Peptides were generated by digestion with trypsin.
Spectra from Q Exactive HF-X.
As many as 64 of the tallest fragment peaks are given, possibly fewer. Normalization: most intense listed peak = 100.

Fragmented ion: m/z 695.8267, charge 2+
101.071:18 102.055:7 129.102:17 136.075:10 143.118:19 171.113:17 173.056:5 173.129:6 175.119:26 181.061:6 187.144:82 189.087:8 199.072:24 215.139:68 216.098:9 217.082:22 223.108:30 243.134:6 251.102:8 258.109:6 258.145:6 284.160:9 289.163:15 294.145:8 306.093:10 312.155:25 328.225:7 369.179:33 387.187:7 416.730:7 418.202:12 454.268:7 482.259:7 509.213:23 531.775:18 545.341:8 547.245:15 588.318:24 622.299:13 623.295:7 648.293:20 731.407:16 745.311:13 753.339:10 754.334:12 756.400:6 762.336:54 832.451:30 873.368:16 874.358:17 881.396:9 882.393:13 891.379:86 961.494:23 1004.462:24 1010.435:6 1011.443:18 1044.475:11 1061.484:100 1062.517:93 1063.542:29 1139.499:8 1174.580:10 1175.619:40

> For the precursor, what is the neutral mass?
It comes to 1389.639 Da, via (m/z − 1.00728) × 2.

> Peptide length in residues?
Residues: 12.

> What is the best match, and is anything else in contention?
ESIGLENTEENR
Reliability: 0.99
Runners-up: n/a

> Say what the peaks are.
y1 at 175.119; y2 at 289.163; y3 at 418.202; y4 at 547.245; y5 at 648.293; y6 at 762.336; y7 at 891.379; y8 at 1004.462; y9 at 1061.484; b2 at 217.082; b4 at 387.187; y6-NH3 at 745.311; y7-H2O at 873.368; y7-NH3 at 874.358; y11-H2O(2+) at 622.299; b2-H2O at 199.072; b3-H2O at 312.155; b4-H2O at 369.179; b5-H2O at 482.259; a1 at 102.055; a2 at 189.087; internal IG-CO at 143.118; internal IG at 171.113; internal LE-CO at 215.139; internal NT at 216.098; internal LE at 243.134; internal SIG at 258.145